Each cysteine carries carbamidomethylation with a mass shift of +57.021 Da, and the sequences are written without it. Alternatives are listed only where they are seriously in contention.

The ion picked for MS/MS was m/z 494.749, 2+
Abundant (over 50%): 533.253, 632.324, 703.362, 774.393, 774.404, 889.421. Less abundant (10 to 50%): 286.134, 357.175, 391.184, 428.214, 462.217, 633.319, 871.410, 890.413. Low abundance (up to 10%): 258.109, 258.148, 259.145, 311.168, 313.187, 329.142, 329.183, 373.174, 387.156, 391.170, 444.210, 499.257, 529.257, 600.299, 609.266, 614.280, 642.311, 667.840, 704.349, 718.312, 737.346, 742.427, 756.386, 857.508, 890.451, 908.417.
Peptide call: VDAAVAADEK (0.99)
Mods: none; Formula: C41H69N11O17; Calculated mass: 987.4873 Da; Matched intensity: 68%; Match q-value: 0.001; Protein: HU family DNA-binding protein (B7Z12_13475, A0A258D1R7); Position in protein: 7-16; Stretches of unproven order: D8-K10
Ions assigned:
533.253  y5
632.324  y6
889.421  y9
703.362  y7
774.404  y8
357.175  b4
462.217  y4
391.184  y3
871.410  y9-H2O
756.386  y8-H2O
258.148  a3
258.109  int DAA
373.174  y3-H2O
329.183  a4
444.210  y4-H2O
313.187  int AAVA

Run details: This one is from Caulobacter vibrioides. The study asks what physiological cost comes from constitutive upregulation of the AcrAB2NodT efflux pump in a Caulobacter vibrioides tipR deletion mutant, which is sensitive to copper and other transition metals. Whole-cell proteomes of exponential-phase cultures, treated with copper for one hour, were analysed by LC-MS/MS. The sample: material: whole cells (total protein fraction). Cleavage enzyme: trypsin. The mass spectrometer was timsTOF Pro.